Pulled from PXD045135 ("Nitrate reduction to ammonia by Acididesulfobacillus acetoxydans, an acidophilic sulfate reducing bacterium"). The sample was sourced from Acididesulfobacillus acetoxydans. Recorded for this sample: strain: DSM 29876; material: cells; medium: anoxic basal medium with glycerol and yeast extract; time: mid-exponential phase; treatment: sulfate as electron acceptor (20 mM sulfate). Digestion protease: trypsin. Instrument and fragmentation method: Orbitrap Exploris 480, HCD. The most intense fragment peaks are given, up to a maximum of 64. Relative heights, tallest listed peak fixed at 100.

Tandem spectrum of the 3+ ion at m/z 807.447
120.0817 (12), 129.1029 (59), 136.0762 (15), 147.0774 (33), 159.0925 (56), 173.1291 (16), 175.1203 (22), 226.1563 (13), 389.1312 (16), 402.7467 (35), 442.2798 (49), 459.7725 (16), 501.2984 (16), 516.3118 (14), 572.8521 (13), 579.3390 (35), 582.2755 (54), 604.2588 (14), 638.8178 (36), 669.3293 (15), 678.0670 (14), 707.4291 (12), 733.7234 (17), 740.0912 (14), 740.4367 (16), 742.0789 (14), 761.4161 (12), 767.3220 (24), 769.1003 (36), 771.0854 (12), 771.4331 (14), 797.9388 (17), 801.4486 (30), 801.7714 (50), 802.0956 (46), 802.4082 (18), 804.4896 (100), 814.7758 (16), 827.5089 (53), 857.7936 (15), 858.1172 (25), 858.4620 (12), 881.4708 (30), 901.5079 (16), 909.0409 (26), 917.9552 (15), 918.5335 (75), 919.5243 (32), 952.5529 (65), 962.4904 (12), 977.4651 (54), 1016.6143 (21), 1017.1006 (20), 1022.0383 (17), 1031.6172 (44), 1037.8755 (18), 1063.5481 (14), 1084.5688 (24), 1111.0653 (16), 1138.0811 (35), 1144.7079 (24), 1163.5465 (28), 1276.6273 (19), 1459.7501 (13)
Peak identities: 175.1203 y1 +R | 442.2798 y4 +PAV | 579.3390 y5 +H | 707.4291 y6 +K | 804.4896 y7 +P | 402.7467 y7++ | 918.5335 y8 +N | 459.7725 y8++ | 1031.6172 y9 +L | 516.3118 y9++ | 1144.7079 y10 +L | 572.8521 y10++ | 827.5089 y14++ | 909.0409 y15++ +Y | 952.5529 y16++ +S | 1016.6143 y17++ +K | 740.0912 y19+++ +GE | 769.1003 y20+++ +S | 389.1312 b4 | 604.2588 b6 +KS | 767.3220 b7 +Y | 977.4651 b9 +PI | 1163.5465 b10 +W | 582.2755 b10++ | 1276.6273 b11 +L | 638.8178 b11++ | 901.5079 y8-NH3 | 801.4486 p-H2O+++ | 801.7714 p-NH3+++ | 226.1563 internal PK | 136.0762 imm Y | 159.0925 imm W
Interpretation: DSGEKSYPIWLLLNPKHPAVR
Conf.: firm
PTMs: none; Chemical formula: C112H174N30O30; Theoretical neutral mass: 2419.3012 Da; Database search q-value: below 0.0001; Protein match: Uncharacterized protein (DEACI_0572, A0A8S0VVP9); Protein positions: 12-32; Observed mass: 2419.319 Da; Order not shown by the fragments: G3-E4, P8-I9, P18-V20